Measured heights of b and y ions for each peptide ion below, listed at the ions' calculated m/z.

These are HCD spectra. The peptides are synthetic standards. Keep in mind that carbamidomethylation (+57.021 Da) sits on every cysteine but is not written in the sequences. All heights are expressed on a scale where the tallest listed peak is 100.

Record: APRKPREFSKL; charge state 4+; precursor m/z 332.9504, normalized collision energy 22
132.102 4 y1
163.103 1 b3(2+)
169.097 1 b2
227.150 1 b4(2+)
236.154 1 b6(3+)
260.197 1 y2
279.168 1 b7(3+)
292.836 3 y7(3+)
325.198 1 b3
328.191 1 b8(3+)
347.229 1 y3
357.202 1 b9(3+)
387.568 3 y9(3+)
390.224 1 y6(2+)
399.900 7 b10(3+)
419.919 100 y10(3+)
438.751 10 y7(2+)
453.293 2 b4
491.783 1 b8(2+)
494.297 1 y4
502.798 1 y8(2+)
535.299 5 b9(2+)

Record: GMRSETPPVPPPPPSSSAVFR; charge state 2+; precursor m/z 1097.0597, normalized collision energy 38
175.119 52 y1
345.170 12 b3
522.777 23 y10(2+)
526.763 24 b10(2+)
561.245 43 b5
575.290 8 b11(2+)
619.830 23 y12(2+)
662.293 31 b6
766.417 12 y15(2+)
947.495 10 y9
955.467 74 b9
1044.547 27 y10
1052.519 9 b10
1141.600 34 y11
1238.653 100 y12
1531.827 33 y15

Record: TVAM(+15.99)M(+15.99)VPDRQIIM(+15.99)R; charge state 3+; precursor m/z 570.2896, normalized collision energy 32
175.119 5 y1
201.123 43 b2
272.160 6 b3
322.154 1 y2
416.745 9 y6(2+)
419.196 1 b4
435.238 2 y3
474.258 1 y7(2+)
522.785 31 y8(2+)
548.323 1 y4
566.231 1 b5
572.319 13 y9(2+)
645.836 29 y10(2+)
665.300 1 b6
676.381 1 y5
719.354 16 y11(2+)
754.873 100 y12(2+)
804.407 2 y13(2+)
832.482 1 y6